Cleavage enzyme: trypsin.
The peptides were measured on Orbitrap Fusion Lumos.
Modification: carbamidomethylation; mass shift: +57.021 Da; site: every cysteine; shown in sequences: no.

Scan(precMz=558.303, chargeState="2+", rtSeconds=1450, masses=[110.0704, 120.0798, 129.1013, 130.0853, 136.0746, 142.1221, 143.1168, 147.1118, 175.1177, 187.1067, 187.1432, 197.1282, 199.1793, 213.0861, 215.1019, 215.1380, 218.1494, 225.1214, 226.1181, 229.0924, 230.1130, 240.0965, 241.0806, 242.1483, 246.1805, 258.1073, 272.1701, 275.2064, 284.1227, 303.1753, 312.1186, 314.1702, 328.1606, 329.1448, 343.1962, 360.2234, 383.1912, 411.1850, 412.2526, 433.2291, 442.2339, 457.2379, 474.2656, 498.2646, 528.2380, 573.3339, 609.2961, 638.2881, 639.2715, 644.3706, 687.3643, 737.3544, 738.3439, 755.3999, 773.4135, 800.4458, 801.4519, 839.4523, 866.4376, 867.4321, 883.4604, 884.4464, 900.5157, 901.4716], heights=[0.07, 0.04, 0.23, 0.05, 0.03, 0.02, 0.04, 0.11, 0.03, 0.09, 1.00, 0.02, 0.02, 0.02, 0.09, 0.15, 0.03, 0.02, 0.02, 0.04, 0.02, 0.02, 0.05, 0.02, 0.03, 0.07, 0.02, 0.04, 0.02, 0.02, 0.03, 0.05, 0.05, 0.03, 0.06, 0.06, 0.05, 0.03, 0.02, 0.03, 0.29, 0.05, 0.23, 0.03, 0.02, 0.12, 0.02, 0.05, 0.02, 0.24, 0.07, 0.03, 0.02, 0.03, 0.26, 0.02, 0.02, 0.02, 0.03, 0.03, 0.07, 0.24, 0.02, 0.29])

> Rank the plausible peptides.
TIQEAVNNVK
Confidence in the match: 99%

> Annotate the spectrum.
187.1432 [a2]; 901.4716 [y8]; 442.2339 [y8-H2O++]; 773.4135 [y7]; 644.3706 [y6]; 884.4464 [y8-NH3]; 474.2656 [y4]; 129.1013 [y1-H2O]; 215.1380 [b2]; 573.3339 [y5]; 147.1118 [y1]; 883.4604 [y8-H2O]; 258.1073 [internal QE]; 343.1962 [b3]; 360.2234 [y3]; 130.0853 [y1-NH3]; 457.2379 [y4-NH3]; 328.1606 [internal VNN]; 229.0924 [internal NN]; 755.3999 [y7-H2O]; 329.1448 [internal QEA]; 246.1805 [y2]; 240.0965 [internal QE-H2O]; 242.1483 [internal IQ]; 197.1282 [b2-H2O]; 230.1130 [internal QE-CO]

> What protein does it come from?
Pectinesterase (Fjoh_4096, A5FCH1), residues 38 to 47.

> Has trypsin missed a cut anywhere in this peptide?
Count: 0.

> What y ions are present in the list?
y1, y2, y3, y4, y5, y6, y7 and y8.

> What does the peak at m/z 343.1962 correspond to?
It is b3 at m/z 343.1962: the first 3 residues (TIQ), charge 1+.